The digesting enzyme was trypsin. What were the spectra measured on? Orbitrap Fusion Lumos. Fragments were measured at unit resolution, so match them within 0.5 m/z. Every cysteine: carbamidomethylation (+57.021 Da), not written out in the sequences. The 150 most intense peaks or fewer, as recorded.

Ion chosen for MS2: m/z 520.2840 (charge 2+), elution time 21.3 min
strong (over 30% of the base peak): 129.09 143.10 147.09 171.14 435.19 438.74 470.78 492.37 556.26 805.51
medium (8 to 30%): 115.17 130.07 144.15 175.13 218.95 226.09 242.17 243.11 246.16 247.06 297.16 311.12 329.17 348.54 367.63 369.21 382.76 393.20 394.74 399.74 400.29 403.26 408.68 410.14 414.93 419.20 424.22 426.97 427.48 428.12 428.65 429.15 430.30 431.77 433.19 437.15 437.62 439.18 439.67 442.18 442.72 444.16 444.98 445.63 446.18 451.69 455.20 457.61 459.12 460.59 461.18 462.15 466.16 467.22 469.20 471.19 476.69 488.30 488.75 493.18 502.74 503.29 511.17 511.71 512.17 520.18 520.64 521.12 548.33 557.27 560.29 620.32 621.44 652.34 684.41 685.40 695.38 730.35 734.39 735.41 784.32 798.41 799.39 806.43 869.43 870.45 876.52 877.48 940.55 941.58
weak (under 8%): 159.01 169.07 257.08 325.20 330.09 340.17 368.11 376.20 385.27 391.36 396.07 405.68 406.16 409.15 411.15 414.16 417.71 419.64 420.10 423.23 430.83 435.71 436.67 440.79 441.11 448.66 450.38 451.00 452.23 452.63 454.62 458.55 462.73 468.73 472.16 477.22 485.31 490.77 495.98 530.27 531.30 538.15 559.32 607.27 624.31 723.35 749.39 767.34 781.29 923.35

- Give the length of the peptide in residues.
  9 residues long.

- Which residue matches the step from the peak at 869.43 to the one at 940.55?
  The spacing comes out at 71.12. That corresponds to alanine (A), residue mass 71.04.

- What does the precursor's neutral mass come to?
  M = (m/z − 1.00728) × 2 = 1038.553 Da.

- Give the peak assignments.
  147.09 is y1 | 246.16 is y2 | 393.20 is y3 | 556.26 is y4 | 684.41 is y5 | 798.41 is y6 | 869.43 is y7 | 435.19 is y7(2+) | 940.55 is y8 | 470.78 is y8(2+) | 171.14 is b2 | 242.17 is b3 | 129.09 is y1-H2O | 376.20 is y3-NH3 | 467.22 is b5-NH3 | 143.10 is a2 | 511.17 is precursor-H2O(2+) | 557.27 is y4 M+1 | 685.40 is y5 M+1 | 870.45 is y7 M+1

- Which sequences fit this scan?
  {"VAANKYM[Oxidation]VK": "99%"}

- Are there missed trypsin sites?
  The sequence shows 1: after K5.

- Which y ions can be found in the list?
  y1, y2, y3, y4, y5, y6, y7 and y8.

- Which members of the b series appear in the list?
  b2 and b3.